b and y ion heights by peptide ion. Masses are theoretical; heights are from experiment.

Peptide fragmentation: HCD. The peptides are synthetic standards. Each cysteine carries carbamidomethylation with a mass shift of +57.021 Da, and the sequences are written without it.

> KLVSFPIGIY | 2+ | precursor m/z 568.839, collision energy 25
182.08 100% [y(1)]
242.19 3% [b(2)]
295.17 19% [y(2)]
336.71 5% [b(6)++]
341.25 17% [b(3)]
352.19 11% [y(3)]
393.25 3% [b(7)++]
421.76 29% [b(8)++]
428.29 8% [b(4)]
465.27 2% [y(4)]
478.30 22% [b(9)++]
562.32 32% [y(5)]
575.36 27% [b(5)]
672.41 3% [b(6)]
709.39 7% [y(6)]
785.49 37% [b(7)]
796.42 5% [y(7)]
842.51 95% [b(8)]
895.49 2% [y(8)]
955.60 76% [b(9)]

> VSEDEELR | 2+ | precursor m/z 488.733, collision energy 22
175.12 7% [y(1)]
187.11 61% [b(2)]
288.20 10% [y(2)]
316.15 3% [b(3)]
395.68 9% [y(6)++]
417.25 9% [y(3)]
431.18 6% [b(4)]
439.20 21% [y(7)++]
546.29 13% [y(4)]
560.22 2% [b(5)]
661.32 42% [y(5)]
689.26 2% [b(6)]
790.36 97% [y(6)]
802.35 1% [b(7)]
877.39 100% [y(7)]

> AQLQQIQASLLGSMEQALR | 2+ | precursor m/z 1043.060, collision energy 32
175.12 16% [y(1)]
200.10 77% [b(2)]
288.20 7% [y(2)]
313.19 39% [b(3)]
359.24 11% [y(3)]
441.25 26% [b(4)]
487.30 18% [y(4)]
569.30 32% [b(5)]
616.34 11% [y(5)]
682.39 23% [b(6)]
747.38 12% [y(6)]
810.45 5% [b(7)]
834.41 20% [y(7)]
881.48 6% [b(8)]
891.44 100% [y(8)]
968.52 2% [b(9)]
1004.52 54% [y(9)]
1081.60 2% [b(10)]
1117.60 29% [y(10)]
1204.64 65% [y(11)]
1275.67 66% [y(12)]
1403.73 85% [y(13)]
1516.82 42% [y(14)]
1644.87 21% [y(15)]
1772.93 7% [y(16)]
1886.02 2% [y(17)]

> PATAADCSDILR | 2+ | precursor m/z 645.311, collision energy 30
169.10 69% [b(2)]
175.12 13% [y(1)]
270.14 45% [b(3)]
288.20 7% [y(2)]
341.18 22% [b(4)]
382.19 2% [y(6)++]
401.29 19% [y(3)]
412.22 10% [b(5)]
439.71 2% [y(7)++]
475.22 4% [y(8)++]
510.74 3% [y(9)++]
516.31 5% [y(4)]
527.25 10% [b(6)]
561.27 7% [y(10)++]
596.78 4% [y(11)++]
603.35 15% [y(5)]
687.28 2% [b(7)]
763.38 53% [y(6)]
878.40 72% [y(7)]
889.34 5% [b(9)]
949.44 100% [y(8)]
1020.48 64% [y(9)]
1121.53 100% [y(10)]
1192.56 48% [y(11)]

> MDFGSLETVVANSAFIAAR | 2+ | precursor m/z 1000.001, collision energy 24
175.12 10% [y(1)]
317.19 20% [y(3)]
538.20 14% [b(5)]
648.38 11% [y(6)]
651.28 19% [b(6)]
780.32 19% [b(7)]
849.46 32% [y(8)]
881.37 16% [b(8)]
920.49 80% [y(9)]
980.44 19% [b(9)]
1019.56 100% [y(10)]
1079.51 14% [b(10)]
1118.63 33% [y(11)]
1219.68 63% [y(12)]
1348.72 35% [y(13)]
1461.81 21% [y(14)]

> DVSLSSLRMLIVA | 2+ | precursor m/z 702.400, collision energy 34
189.12 94% [y(2)]
215.10 58% [b(2)]
302.13 37% [b(3)]
302.21 4% [y(3)]
415.22 6% [b(4)]
429.74 32% [b(8)++]
495.26 8% [b(9)++]
502.25 5% [b(5)]
551.80 4% [b(10)++]
815.52 10% [y(7)]
858.47 23% [b(8)]
902.55 25% [y(8)]
1102.59 100% [b(10)]
1189.70 39% [y(11)]
1215.68 87% [b(11)]
1314.74 2% [b(12)]

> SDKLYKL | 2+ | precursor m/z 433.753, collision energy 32
132.10 92% [y(1)]
203.07 27% [b(2)]
260.20 79% [y(2)]
331.16 35% [b(3)]
332.72 38% [y(5)++]
368.21 8% [b(6)++]
390.24 21% [y(6)++]
423.26 47% [y(3)]
444.25 100% [b(4)]
536.34 40% [y(4)]
607.31 58% [b(5)]
664.44 36% [y(5)]
735.40 12% [b(6)]
779.47 8% [y(6)]

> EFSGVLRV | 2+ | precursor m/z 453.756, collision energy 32
118.09 2% [y(1)]
243.67 2% [y(4)++]
274.19 14% [y(2)]
277.12 5% [b(2)]
315.70 2% [y(6)++]
387.27 62% [y(3)]
486.34 23% [y(4)]
543.36 51% [y(5)]
630.39 100% [y(6)]
777.46 4% [y(7)]

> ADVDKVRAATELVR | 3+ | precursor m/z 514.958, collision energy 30
175.12 7% [y(1)]
187.07 19% [b(2)]
286.14 5% [b(3)]
387.27 5% [y(3)]
392.72 5% [b(7)++]
401.17 5% [b(4)]
458.27 9% [y(8)++]
507.81 21% [y(9)++]
516.31 2% [y(4)]
571.85 44% [y(10)++]
617.36 5% [y(5)]
629.37 100% [y(11)++]
635.34 5% [b(12)++]
678.90 63% [y(12)++]
736.41 28% [y(13)++]
759.44 2% [y(7)]

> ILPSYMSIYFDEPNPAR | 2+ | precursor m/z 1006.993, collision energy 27
175.12 7% [y(1)]
227.18 16% [b(2)]
246.16 2% [y(2)]
324.23 3% [b(3)]
343.21 9% [y(3)]
554.30 33% [y(5)]
574.32 3% [b(5)]
683.35 30% [y(6)]
705.36 6% [b(6)]
792.40 6% [b(7)]
798.37 30% [y(7)]
893.91 100% [y(15)++]
905.48 3% [b(8)]
945.44 47% [y(8)]
950.45 10% [y(16)++]
1068.54 3% [b(9)]
1108.51 88% [y(9)]
1221.59 24% [y(10)]
1308.62 50% [y(11)]
1439.66 28% [y(12)]
1602.73 11% [y(13)]
1689.76 6% [y(14)]
1786.81 18% [y(15)]

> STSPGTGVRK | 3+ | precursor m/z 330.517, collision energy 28
147.11 6% [y(1)]
189.09 17% [b(2)]
230.16 4% [y(4)++]
280.68 4% [y(5)++]
303.21 3% [y(2)]
309.19 7% [y(6)++]
357.72 100% [y(7)++]
401.23 30% [y(8)++]
402.28 4% [y(3)]
459.30 25% [y(4)]
560.35 23% [y(5)]
617.37 75% [y(6)]
714.43 18% [y(7)]

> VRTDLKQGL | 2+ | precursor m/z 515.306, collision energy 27
132.10 4% [y(1)]
189.12 7% [y(2)]
256.18 4% [b(2)]
317.18 21% [y(3)]
357.22 2% [b(3)]
421.25 58% [b(7)++]
445.28 7% [y(4)]
449.76 31% [b(8)++]
472.25 42% [b(4)]
558.36 21% [y(5)]
585.34 29% [b(5)]
673.39 1% [y(6)]
713.43 100% [b(6)]
774.44 5% [y(7)]
841.49 8% [b(7)]